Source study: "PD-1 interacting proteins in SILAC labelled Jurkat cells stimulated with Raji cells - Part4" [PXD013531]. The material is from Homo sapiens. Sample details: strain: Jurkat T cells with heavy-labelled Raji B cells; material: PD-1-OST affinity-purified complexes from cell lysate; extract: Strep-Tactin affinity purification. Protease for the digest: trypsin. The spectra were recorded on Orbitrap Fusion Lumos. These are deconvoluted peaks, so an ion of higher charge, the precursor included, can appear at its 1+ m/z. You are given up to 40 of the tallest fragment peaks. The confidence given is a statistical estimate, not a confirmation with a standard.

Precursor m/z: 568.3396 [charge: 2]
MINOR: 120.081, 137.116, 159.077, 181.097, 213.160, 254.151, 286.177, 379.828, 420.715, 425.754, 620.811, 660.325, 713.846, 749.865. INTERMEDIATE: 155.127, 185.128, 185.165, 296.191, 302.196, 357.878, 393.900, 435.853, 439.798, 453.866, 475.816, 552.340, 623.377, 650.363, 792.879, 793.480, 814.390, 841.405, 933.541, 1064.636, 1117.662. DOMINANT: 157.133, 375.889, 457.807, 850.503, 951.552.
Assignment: ALTGGIAHLFK[+8.0142]
Chance of being right: 0.99
Lower-ranked matches: nothing close
Modifications: a heavy SILAC label on K11 | Precursor error: +0.5 ppm | Explained intensity: 52% | Backbone bonds with an ion: 8 of 10 | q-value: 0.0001 | Species: Homo sapiens | Neutral mass: 1134.665 Da
Ion assignments: 120.081 -> immonium F, 137.116 -> y(1)-H2O, 155.127 -> y(1), 157.133 -> a(2), 159.077 -> internal TG, 185.128 -> b(2), 286.177 -> b(3), 302.196 -> y(2), 425.754 -> y(8) 2+, 552.340 -> y(4), 623.377 -> y(5), 793.480 -> y(7), 850.503 -> y(8), 933.541 -> y(9)-H2O, 951.552 -> y(9), 1064.636 -> y(10)